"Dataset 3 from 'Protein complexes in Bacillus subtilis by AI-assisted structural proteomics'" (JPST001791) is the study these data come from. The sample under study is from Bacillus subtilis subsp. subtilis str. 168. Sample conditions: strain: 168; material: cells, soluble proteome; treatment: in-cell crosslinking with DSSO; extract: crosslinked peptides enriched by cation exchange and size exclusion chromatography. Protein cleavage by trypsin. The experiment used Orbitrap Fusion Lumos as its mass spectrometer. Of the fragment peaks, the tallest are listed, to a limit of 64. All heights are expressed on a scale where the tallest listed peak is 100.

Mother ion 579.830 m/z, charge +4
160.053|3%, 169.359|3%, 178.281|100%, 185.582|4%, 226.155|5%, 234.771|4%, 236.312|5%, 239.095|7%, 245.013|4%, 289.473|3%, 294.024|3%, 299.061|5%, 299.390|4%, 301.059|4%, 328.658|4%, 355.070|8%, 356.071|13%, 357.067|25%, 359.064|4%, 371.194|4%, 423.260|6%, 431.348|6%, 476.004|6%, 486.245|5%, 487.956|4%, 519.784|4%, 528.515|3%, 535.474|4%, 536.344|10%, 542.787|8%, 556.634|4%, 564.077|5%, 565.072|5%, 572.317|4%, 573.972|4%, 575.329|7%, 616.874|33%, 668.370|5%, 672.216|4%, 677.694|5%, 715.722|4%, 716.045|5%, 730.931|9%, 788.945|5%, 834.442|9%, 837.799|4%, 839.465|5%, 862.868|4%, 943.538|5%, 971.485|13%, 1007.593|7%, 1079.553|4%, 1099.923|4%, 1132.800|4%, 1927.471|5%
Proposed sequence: IYHLLTDDLPKPNFIIYIK
Est. probability: 90%
PTMs: none; Chemical formula: C113H174N24O28; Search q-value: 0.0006; Neutral mass: 2315.291 Da
Ion assignments: y3 423.260, b8²⁺ 486.245, y4 536.344, b9²⁺ 542.787, b14³⁺ 556.634, p-H2O⁴⁺ 575.329, y10²⁺ 616.874, y12²⁺ 730.931, b14²⁺ 834.442, y16-NH3²⁺ 943.538, b8 971.485, y8 1007.593